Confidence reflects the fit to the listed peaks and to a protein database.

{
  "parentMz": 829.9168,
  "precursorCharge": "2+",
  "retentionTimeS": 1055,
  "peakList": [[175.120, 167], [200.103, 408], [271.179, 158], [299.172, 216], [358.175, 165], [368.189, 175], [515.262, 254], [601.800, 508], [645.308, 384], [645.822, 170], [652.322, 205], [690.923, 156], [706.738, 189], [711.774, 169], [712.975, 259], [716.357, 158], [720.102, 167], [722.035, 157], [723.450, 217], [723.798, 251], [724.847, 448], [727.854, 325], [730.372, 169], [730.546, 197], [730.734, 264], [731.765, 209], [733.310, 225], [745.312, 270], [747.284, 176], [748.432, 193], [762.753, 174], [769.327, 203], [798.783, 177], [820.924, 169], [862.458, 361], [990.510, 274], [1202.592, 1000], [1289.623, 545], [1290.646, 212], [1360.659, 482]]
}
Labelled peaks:
m/z 175.120: y1
m/z 515.262: y5
m/z 652.322: y6
m/z 862.458: y8
m/z 990.510: y9
m/z 1202.592: y11
m/z 601.800: y11(2+)
m/z 1289.623: y12
m/z 645.308: y12(2+)
m/z 1360.659: y13
m/z 730.372: y14(2+)
m/z 200.103: b3
m/z 299.172: b4
m/z 271.179: a4
m/z 820.924: precursor-H2O(2+)
Best match: GAAVASPDQPLHGGPER (high, 99%)
Modifications: none
Chemical formula: C70H111N23O24
Monoisotopic mass: 1657.8172 Da
Matched intensity: 50%

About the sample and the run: Digestion was done with trypsin. The peptide ions were fragmented by HCD; the mass spectrometer was LTQ Orbitrap Elite.